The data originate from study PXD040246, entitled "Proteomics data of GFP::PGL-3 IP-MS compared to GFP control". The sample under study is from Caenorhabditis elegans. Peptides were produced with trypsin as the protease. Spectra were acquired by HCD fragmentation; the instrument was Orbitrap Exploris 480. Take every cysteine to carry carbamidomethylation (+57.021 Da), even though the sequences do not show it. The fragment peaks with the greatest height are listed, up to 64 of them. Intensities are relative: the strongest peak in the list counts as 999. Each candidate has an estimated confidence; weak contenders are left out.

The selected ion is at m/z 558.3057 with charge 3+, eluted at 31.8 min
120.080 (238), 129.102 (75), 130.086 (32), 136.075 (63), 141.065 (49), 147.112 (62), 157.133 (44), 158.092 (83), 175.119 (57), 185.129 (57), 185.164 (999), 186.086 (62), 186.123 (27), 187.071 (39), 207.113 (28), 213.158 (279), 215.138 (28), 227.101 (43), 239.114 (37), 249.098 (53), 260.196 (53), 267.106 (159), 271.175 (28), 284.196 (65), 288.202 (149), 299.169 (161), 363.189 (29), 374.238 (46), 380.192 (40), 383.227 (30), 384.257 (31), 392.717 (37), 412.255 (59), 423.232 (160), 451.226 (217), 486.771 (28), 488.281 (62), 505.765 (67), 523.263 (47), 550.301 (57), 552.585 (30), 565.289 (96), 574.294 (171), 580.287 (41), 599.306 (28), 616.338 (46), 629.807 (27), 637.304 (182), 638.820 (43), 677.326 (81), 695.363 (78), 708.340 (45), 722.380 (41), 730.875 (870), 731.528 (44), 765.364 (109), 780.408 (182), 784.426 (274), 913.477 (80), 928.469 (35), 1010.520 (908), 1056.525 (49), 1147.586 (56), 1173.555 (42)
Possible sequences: {"LVALEHPEPAQAEIR": "99%"}
Modifications: none
Formula: C74H121N21O23
Mass error: +0.5 ppm
Share of listed intensity explained: 72%
Backbone bonds with an ion: 12 of 14
From protein: Tetratricopeptide repeat protein 5 OB fold domain-containing protein (CELE_Y37E3.1, Q9BKU9)
Observed mass: 1671.895 Da
Peak annotations: 175.119 y1; 288.202 y2; 488.281 y4; 616.338 y5; 784.426 y7; 392.717 y7++; 913.477 y8; 1010.520 y9; 505.765 y9++; 1147.586 y10; 574.294 y10++; 638.820 y11++; 695.363 y12++; 730.875 y13++; 780.408 y14++; 213.158 b2; 284.196 b3; 158.092 y1-NH3; 271.175 y2-NH3; 599.306 y5-NH3; 565.289 y10-H2O++; 629.807 y11-H2O++; 185.164 a2; 157.133 int. AL-CO; 185.129 int. AL; 227.101 int. PE; 239.114 int. EH-CO; 249.098 int. EH-H2O; 267.106 int. EH; 380.192 int. LEH; 451.226 int. ALEH